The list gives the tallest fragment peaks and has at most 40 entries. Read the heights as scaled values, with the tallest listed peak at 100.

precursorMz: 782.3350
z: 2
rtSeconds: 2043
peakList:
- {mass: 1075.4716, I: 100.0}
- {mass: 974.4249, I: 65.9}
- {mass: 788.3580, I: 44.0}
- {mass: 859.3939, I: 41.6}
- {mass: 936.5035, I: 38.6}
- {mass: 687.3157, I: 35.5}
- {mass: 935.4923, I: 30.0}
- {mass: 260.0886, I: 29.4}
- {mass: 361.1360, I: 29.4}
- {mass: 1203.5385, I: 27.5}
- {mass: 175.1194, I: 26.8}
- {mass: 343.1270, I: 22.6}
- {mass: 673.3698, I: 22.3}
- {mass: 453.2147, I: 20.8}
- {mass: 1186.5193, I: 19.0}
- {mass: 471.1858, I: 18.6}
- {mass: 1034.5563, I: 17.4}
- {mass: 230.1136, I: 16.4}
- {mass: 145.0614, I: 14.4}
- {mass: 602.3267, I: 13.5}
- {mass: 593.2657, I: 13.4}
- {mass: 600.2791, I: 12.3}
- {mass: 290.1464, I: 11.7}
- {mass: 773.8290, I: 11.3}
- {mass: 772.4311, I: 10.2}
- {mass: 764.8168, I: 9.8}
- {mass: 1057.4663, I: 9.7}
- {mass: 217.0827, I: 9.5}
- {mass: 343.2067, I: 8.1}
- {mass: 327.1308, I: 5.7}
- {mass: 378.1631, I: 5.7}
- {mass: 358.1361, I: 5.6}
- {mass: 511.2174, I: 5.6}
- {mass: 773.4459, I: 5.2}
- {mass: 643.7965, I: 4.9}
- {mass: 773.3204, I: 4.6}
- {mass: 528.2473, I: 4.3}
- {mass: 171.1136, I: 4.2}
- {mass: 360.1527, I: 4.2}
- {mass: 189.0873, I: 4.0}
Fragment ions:
ion	m/z
y(1) +R	175.1194
y(2) +D	290.1464
y(3) +Y	453.2147
y(4) +F	600.2791
y(5) +S	687.3157
y(6) +T	788.3580
y(7) +A	859.3939
y(8) +D	974.4249
y(9) +T	1075.4716
y(10) +Q	1203.5385
b(2) +SG	145.0614
b(3) +D	260.0886
b(4) +T	361.1360
y(9)-H2O	1057.4663
y(10)-H2O(2+)	593.2657
b(4)-H2O	343.1270
b(5)-H2O	471.1858
internal TS	189.0873
internal DT	217.0827
internal TQ	230.1136
Rank 1: SGDTQTDATSFYDR (prob. 99%)
Formula: C64H94N18O28; Calculated monoisotopic mass: 1562.6485 Da; Explained intensity: 71%; Source protein: Glucosidase 2 subunit beta (PRKCSH, P14314); Position in protein: 258-271; Taxon: Homo sapiens; Precursor neutral mass: 1562.655 Da

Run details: Organism of origin: Homo sapiens. For these spectra the fragmentation method was HCD.